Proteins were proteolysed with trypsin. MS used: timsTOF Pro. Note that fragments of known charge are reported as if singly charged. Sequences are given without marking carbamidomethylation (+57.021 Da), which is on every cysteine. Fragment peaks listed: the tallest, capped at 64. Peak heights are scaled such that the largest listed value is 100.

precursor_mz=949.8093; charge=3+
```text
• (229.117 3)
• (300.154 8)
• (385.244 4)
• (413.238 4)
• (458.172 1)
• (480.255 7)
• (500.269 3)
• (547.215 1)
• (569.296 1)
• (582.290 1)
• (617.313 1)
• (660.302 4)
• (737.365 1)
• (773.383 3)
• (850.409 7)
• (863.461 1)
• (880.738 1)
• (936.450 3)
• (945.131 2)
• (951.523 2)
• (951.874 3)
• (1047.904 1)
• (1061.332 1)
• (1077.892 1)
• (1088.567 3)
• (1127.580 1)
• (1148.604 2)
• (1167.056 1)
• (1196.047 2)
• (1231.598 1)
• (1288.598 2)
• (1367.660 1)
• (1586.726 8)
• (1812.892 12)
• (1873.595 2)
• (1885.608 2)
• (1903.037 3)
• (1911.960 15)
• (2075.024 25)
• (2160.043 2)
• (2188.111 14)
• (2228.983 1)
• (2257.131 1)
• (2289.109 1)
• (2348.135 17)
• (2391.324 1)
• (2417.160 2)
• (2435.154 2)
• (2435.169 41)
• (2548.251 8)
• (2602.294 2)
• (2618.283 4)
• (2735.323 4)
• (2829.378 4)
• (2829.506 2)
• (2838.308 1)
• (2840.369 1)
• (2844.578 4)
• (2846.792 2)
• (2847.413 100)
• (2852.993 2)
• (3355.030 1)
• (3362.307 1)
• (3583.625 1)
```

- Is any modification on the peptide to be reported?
  None.

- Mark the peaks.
  480.255 is y4, 617.313 is y5, 1088.567 is y9, 1586.726 is y13, 850.409 is y14++, 1812.892 is y15, 1911.960 is y16, 2075.024 is y17, 2188.111 is y18, 2348.135 is y19, 2435.169 is y20, 2548.251 is y21, 1367.660 is y23++, 229.117 is b2, 300.154 is b3, 413.238 is b4, 500.269 is b5, 660.302 is b6, 773.383 is b7, 936.450 is b8, 1148.604 is b10, 2417.160 is y20-H2O, 385.244 is a4, 2847.413 is parent

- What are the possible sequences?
  IDALSCLYVILCNHSPQVFHPHVQ
Certainty: firm
Could also be: n/a

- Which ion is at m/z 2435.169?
  You are looking at y20 at m/z 2435.169, which corresponds to the last 20 residues (SCLYVILCNHSPQVFHPHVQ), charge 1+.

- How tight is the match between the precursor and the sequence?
  Computed m/z 949.8072, giving +2.3 ppm error.